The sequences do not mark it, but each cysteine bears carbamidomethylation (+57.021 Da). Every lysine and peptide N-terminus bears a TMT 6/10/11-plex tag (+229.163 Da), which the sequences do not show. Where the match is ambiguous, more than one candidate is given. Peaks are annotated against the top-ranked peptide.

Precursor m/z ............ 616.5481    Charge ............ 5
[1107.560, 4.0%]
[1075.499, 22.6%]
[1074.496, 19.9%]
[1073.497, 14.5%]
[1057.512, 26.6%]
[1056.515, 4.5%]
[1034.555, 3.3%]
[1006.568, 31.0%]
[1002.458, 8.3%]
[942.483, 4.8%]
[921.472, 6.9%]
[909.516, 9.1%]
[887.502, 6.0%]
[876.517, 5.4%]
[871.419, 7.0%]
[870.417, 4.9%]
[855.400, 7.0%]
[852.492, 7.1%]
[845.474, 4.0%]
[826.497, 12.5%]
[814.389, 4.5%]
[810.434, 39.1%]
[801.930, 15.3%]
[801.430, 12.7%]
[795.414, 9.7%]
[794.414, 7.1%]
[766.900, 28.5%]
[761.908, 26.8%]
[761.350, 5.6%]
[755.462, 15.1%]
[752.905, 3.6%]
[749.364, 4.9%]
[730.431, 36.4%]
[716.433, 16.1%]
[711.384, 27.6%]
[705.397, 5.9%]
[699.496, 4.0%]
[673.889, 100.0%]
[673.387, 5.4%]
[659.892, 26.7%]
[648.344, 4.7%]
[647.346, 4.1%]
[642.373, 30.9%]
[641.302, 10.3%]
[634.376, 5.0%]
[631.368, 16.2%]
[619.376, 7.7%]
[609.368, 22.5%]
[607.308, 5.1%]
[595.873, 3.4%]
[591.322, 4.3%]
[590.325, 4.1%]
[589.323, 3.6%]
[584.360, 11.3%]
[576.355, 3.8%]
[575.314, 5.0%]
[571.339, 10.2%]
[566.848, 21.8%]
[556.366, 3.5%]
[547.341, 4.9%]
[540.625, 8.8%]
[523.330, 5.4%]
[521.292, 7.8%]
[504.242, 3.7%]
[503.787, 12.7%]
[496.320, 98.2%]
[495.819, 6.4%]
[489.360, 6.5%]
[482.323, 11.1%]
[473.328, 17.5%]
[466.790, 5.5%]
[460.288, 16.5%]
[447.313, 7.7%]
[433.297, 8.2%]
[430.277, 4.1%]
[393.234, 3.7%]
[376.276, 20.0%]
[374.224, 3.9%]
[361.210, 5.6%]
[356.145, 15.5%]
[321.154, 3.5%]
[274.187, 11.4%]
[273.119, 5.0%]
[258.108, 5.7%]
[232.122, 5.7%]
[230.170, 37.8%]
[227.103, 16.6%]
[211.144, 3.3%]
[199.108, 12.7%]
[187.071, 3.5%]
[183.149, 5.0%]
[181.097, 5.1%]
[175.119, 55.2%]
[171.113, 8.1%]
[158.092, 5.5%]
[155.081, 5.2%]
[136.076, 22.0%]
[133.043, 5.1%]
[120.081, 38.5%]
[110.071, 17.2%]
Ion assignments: 175.119 (y1), 460.288 (y4), 575.314 (y5), 466.790 (y6^2), 523.330 (y7^2), 566.848 (y8^2), 631.368 (y9^2), 711.384 (y10^2), 761.908 (y11^2), 810.434 (y12^2), 540.625 (y12^3), 393.234 (b1), 521.292 (b3), 634.376 (b4), 496.320 (b5^2), 609.368 (b7^2), 673.889 (b8^2), 730.431 (b9^2), 158.092 (y1-17), 752.905 (y11-18^2), 801.430 (y12-18^2), 171.113 (internal GL), 181.097 (internal PT-18), 183.149 (internal LP-28), 199.108 (internal PT), 211.144 (internal LP), 227.103 (internal PE), 356.145 (internal PEE), 584.360 (internal KPE), 133.043 (imm(C(cam))), 136.076 (imm(Y)), 230.170 (intact tag), 801.930 (y12-18^2 M+1)
ID: YAGLKPEELPTCESLKDTIAR, probability 0.99
Formula: C128[13C]12H231N30[15N]3O41S
Calculated mass: 3077.7040 Da
Error: +0.1 ppm
Share of listed intensity explained: 51%
Protein match: Phosphoglycerate mutase 2 (Pgam2, O70250)
Residues: 142-162

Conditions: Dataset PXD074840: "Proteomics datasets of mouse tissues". Organism(s): Mus musculus. The sample: strain: C57BL/6N; sex: male and female mixed in TMT set. Digested with trypsin. Instrument: Orbitrap Exploris 240, HCD.